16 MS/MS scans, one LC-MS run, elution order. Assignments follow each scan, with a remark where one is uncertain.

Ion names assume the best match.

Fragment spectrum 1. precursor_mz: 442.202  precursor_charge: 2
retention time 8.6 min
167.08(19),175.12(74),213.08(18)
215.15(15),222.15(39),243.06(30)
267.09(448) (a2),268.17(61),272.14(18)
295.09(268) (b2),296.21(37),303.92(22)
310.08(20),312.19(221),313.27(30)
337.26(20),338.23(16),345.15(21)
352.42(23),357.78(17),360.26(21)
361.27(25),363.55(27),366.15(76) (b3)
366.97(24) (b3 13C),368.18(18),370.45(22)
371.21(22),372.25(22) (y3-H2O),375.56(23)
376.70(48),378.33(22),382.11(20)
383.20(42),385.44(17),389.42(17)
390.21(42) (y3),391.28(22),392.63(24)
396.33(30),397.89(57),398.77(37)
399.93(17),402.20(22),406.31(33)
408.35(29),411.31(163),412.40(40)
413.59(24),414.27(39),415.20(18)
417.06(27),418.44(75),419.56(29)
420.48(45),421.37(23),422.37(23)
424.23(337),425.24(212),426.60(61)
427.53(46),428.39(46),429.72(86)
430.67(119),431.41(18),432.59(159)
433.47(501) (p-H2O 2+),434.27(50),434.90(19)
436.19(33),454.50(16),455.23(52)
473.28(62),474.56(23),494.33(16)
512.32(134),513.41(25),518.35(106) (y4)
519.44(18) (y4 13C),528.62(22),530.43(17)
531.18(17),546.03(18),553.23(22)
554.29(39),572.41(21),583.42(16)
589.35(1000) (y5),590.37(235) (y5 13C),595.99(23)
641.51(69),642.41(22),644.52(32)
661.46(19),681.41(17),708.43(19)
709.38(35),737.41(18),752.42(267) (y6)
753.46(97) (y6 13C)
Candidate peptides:
  MYAQNEK (uncertain)
Neutral mass: 882.389 Da

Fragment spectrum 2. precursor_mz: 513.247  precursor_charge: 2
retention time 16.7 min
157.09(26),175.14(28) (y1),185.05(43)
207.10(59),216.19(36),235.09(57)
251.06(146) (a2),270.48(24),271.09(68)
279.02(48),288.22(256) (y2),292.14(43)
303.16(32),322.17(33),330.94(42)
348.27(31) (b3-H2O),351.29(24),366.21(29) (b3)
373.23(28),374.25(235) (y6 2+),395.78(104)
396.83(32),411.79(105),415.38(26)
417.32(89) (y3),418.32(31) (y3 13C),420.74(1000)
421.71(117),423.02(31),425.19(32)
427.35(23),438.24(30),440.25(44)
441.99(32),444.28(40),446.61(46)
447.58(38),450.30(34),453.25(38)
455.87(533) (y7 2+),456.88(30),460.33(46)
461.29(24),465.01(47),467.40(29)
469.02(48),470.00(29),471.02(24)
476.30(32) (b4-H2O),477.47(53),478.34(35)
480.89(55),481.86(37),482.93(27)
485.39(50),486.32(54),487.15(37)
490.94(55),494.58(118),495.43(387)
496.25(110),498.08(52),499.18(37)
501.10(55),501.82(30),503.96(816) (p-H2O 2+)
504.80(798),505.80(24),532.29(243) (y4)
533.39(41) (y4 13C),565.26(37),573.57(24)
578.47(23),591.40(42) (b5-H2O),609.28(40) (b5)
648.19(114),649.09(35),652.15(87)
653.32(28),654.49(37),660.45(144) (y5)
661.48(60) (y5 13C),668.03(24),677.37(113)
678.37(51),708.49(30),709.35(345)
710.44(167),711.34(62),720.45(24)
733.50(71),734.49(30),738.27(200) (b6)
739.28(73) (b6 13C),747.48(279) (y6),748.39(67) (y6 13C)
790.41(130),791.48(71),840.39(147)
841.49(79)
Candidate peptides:
  DYSKDEIR (probable)
Bond coverage: 7 of 7 | Neutral mass: 1024.479 Da

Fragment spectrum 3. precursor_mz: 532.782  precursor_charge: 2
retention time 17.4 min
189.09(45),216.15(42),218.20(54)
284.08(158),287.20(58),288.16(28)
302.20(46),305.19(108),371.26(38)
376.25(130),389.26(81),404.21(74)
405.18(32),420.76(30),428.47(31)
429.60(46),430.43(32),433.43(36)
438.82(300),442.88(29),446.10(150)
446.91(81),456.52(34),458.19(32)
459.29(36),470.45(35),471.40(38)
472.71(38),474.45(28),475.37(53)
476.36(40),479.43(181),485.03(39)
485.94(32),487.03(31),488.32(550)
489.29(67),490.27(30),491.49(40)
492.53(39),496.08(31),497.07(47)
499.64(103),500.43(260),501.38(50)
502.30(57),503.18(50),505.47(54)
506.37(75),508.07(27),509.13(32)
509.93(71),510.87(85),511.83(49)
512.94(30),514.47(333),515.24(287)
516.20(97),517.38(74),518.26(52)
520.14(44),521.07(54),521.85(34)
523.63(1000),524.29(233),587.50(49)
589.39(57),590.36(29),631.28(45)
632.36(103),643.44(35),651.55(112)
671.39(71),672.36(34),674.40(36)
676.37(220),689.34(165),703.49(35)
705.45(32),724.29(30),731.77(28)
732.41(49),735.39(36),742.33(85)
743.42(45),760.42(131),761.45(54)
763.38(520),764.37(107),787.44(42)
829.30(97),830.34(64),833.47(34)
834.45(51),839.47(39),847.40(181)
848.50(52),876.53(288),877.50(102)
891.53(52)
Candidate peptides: no reliable match
Neutral mass: 1063.549 Da

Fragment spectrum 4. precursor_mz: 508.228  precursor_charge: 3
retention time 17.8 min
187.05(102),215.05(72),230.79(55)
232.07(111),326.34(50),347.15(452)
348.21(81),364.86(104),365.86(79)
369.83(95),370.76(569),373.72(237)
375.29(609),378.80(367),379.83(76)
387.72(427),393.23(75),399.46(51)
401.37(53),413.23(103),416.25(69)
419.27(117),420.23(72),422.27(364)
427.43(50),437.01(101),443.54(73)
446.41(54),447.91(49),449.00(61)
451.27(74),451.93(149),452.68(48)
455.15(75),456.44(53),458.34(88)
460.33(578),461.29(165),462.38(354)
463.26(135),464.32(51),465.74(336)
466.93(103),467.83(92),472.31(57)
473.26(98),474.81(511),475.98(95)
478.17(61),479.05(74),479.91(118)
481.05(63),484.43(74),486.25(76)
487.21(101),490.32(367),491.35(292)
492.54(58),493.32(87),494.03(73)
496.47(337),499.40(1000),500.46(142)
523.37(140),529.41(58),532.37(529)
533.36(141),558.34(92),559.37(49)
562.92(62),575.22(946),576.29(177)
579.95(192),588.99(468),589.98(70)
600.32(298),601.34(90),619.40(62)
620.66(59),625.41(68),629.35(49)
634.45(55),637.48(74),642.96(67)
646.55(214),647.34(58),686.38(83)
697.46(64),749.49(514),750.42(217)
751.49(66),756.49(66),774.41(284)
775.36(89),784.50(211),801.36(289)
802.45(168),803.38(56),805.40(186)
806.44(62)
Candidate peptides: no confident match
Neutral mass: 1521.662 Da

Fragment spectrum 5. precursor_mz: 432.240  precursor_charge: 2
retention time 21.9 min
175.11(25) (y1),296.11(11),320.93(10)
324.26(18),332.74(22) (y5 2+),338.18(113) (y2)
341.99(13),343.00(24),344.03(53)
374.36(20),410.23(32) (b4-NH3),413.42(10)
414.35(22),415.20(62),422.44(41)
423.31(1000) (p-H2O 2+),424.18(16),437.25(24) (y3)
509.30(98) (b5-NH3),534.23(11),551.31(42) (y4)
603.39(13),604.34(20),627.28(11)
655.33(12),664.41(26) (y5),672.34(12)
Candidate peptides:
  QALNVYR (probable)
Bond coverage: 5 of 6 | Neutral mass: 862.465 Da

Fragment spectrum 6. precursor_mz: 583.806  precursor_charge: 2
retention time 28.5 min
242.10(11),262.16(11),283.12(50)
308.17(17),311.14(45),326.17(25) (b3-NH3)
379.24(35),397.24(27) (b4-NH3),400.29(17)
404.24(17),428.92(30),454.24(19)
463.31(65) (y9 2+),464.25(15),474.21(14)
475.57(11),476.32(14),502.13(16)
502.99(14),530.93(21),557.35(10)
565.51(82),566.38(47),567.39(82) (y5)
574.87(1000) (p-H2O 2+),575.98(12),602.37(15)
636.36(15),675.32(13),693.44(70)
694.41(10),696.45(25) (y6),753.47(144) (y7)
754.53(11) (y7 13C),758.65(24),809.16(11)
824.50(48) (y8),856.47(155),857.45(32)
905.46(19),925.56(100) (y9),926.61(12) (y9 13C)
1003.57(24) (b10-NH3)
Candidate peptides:
  QITAGEYSGIK (secure)
Bond coverage: 5 of 10 | Neutral mass: 1165.597 Da

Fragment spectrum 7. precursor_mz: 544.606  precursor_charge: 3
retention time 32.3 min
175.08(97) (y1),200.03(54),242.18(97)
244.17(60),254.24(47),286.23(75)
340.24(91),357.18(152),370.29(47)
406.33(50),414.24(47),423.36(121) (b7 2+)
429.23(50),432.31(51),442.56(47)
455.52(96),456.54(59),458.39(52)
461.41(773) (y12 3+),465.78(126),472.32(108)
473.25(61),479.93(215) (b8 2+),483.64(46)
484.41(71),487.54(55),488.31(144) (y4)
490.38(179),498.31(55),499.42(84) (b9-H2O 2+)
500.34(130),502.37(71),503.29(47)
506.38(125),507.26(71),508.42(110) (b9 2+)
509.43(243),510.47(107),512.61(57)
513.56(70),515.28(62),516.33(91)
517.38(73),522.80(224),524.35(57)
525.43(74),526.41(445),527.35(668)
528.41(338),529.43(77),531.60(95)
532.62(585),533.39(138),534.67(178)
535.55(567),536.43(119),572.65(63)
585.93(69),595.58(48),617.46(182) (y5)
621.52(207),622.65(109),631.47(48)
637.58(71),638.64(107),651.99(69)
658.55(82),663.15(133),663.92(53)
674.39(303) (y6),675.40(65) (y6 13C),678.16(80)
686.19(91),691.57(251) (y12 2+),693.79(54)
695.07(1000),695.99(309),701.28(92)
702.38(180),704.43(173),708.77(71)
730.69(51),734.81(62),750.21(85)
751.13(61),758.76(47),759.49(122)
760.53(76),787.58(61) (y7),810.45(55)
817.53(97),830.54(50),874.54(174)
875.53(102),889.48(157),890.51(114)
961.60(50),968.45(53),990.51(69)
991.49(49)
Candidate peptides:
  YSHDKVDIGEELAR (probable)
Bond coverage: 6 of 13 | Neutral mass: 1630.796 Da

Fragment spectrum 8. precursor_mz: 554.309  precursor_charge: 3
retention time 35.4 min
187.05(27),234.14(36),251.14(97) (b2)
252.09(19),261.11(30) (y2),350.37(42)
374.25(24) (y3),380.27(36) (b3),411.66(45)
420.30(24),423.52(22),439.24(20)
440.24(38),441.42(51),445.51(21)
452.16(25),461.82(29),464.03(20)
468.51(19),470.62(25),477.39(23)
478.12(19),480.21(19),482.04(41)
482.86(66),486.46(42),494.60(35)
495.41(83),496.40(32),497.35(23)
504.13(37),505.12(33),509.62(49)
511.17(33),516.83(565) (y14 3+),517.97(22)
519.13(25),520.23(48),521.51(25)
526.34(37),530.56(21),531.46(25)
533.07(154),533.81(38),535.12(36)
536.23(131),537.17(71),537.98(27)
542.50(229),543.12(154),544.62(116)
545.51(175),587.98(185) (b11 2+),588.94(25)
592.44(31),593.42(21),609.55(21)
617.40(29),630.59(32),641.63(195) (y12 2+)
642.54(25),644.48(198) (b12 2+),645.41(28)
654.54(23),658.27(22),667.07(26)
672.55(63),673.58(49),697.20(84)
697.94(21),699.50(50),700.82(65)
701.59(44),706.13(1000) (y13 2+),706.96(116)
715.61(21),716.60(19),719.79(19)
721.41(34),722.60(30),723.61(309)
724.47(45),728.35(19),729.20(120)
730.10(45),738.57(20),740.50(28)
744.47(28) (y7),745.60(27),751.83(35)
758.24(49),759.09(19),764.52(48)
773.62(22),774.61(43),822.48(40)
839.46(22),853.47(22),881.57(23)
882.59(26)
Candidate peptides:
  LHEGRPNIADAIINK (probable)
Bond coverage: 7 of 14 | Neutral mass: 1659.905 Da

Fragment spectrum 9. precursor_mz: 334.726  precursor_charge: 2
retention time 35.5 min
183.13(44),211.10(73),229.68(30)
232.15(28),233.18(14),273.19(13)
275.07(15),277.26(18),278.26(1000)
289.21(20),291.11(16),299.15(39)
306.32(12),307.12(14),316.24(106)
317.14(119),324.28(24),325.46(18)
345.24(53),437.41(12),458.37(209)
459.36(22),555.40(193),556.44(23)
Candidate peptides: no confident match
Neutral mass: 667.437 Da

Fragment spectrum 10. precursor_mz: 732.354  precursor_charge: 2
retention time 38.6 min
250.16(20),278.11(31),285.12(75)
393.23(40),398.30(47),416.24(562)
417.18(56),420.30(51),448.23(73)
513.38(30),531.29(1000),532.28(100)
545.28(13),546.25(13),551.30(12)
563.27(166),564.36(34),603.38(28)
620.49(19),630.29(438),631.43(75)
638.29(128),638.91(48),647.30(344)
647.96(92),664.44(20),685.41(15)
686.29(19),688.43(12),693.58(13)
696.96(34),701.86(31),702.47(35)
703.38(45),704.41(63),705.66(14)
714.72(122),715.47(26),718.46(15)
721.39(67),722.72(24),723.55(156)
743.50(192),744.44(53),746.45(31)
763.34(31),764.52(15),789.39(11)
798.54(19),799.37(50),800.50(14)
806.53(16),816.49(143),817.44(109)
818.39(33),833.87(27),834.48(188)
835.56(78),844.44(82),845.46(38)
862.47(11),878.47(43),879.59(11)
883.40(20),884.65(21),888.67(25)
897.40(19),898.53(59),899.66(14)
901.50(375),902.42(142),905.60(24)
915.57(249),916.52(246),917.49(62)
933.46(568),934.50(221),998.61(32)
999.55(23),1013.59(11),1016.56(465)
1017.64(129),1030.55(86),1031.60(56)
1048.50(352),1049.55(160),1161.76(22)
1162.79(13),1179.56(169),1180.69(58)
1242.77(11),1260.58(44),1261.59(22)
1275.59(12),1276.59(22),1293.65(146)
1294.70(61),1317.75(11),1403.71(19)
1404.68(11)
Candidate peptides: no confident match
Neutral mass: 1462.693 Da

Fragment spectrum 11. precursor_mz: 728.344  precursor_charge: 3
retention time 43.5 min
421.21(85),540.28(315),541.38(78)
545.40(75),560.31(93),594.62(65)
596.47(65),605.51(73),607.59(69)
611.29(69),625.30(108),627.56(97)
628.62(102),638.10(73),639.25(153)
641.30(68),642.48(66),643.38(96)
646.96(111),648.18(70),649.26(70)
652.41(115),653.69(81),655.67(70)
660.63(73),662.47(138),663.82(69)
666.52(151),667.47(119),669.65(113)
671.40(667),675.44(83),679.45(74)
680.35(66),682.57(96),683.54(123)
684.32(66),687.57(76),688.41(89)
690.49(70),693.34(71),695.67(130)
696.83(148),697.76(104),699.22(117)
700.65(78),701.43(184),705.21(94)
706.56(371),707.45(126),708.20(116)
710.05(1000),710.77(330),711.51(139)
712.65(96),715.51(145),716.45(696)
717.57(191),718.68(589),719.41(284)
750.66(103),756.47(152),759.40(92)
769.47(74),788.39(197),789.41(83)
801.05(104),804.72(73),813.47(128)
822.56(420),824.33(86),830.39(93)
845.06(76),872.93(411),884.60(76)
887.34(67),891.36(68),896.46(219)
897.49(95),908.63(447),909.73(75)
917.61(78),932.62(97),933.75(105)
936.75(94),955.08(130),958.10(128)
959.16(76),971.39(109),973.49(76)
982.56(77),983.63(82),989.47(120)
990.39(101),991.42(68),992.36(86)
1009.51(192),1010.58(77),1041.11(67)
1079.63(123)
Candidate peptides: unassigned
Neutral mass: 2182.010 Da

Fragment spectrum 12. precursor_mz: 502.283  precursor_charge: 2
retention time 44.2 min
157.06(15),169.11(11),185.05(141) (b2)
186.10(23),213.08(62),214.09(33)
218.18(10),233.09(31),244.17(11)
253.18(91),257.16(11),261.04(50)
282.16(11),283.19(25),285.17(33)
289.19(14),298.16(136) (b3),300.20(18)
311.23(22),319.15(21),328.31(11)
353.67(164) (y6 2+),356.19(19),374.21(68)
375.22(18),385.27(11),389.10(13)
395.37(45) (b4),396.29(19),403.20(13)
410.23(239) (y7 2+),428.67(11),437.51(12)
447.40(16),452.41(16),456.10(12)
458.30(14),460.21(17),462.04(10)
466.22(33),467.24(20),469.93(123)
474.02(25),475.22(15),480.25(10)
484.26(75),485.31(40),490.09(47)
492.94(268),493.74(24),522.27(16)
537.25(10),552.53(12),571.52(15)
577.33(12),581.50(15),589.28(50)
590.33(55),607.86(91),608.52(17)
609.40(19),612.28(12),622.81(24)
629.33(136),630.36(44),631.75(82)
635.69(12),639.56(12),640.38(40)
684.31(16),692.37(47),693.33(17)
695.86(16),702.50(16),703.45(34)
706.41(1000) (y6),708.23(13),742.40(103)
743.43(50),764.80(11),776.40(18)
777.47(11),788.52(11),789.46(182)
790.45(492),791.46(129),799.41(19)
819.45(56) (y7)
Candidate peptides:
  LAIPGEFTR (uncertain)
Neutral mass: 1002.551 Da

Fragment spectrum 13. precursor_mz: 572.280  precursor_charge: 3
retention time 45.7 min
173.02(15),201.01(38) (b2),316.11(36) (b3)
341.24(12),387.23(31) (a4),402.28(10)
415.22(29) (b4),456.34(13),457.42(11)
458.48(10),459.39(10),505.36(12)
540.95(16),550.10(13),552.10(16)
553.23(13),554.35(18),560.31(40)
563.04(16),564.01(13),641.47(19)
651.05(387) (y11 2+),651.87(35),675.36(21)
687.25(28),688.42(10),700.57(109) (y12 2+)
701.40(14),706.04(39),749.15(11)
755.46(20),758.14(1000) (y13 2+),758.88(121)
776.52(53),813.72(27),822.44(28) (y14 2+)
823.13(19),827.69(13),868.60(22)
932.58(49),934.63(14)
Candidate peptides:
  AEDVYGYTRDELVGK (probable)
Bond coverage: 4 of 14 | Neutral mass: 1713.818 Da

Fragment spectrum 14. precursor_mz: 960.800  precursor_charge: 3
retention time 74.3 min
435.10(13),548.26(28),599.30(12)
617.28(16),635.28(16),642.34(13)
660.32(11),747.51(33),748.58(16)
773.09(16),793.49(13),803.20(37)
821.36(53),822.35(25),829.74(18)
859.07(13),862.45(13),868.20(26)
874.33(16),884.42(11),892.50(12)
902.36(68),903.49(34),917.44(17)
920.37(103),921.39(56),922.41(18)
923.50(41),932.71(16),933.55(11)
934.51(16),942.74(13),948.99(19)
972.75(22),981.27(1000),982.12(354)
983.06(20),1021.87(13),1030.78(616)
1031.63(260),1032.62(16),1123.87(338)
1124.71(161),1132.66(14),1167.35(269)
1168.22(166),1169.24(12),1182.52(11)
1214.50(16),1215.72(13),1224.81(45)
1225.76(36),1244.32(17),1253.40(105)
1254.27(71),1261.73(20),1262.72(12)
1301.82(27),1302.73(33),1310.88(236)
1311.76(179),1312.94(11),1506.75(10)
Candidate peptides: none found
Neutral mass: 2879.378 Da

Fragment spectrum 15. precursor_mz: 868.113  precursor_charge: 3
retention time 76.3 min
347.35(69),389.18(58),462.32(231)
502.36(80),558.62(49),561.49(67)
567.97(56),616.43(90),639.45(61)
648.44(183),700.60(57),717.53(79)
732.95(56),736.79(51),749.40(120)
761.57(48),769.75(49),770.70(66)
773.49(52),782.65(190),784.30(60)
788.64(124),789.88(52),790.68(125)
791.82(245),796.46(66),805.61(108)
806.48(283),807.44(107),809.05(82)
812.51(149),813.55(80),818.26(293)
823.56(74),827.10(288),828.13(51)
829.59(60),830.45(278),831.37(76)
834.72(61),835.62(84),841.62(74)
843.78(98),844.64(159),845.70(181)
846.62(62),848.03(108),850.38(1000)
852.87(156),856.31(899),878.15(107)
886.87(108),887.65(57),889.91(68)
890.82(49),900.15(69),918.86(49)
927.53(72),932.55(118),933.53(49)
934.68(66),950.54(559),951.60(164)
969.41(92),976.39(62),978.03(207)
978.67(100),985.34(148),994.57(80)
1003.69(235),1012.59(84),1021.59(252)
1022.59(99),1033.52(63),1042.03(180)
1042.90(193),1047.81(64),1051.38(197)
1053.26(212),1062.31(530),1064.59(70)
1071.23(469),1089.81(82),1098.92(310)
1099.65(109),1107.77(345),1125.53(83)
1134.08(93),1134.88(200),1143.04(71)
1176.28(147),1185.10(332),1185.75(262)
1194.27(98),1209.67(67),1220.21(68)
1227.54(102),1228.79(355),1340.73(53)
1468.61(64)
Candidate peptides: none found
Neutral mass: 2601.317 Da

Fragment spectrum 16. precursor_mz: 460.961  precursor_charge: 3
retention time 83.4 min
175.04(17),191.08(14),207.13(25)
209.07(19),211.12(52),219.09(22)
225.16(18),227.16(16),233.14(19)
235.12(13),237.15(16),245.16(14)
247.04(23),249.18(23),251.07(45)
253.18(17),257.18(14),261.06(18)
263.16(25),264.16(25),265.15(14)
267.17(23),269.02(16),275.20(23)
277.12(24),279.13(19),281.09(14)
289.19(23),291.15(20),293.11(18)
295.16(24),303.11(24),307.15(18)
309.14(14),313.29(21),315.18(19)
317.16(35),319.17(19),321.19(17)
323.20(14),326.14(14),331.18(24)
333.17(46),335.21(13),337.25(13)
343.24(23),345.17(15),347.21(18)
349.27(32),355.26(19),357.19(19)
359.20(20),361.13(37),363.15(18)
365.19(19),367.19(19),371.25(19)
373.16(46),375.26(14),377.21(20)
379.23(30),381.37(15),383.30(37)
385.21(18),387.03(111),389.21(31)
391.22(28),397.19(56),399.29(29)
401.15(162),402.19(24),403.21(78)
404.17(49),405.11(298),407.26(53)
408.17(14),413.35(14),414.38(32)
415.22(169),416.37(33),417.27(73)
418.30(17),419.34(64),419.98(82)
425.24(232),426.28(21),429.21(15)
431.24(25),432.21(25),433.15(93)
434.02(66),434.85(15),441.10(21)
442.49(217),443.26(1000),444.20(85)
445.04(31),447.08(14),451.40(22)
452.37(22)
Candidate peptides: no reliable match
Neutral mass: 1379.861 Da

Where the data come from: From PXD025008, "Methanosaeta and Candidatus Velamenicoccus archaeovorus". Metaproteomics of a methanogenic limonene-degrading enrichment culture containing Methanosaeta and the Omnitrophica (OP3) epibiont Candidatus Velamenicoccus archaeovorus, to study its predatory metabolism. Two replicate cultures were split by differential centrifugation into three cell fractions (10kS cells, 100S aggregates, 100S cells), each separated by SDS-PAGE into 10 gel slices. Conditions of this sample: run type: fraction series; organism: Methanosaeta and Candidatus Velamenicoccus archaeovorus (enrichment culture); material: cells; medium: methanogenic medium with limonene as carbon source; extract: 10 000 S pellet (10kS cells); fraction: gel slice 01. The peptides result from digestion with trypsin. Note that the data were acquired on LTQ Orbitrap Velos with CID fragmentation. Fragment masses are of low resolution, good to about 0.5 m/z.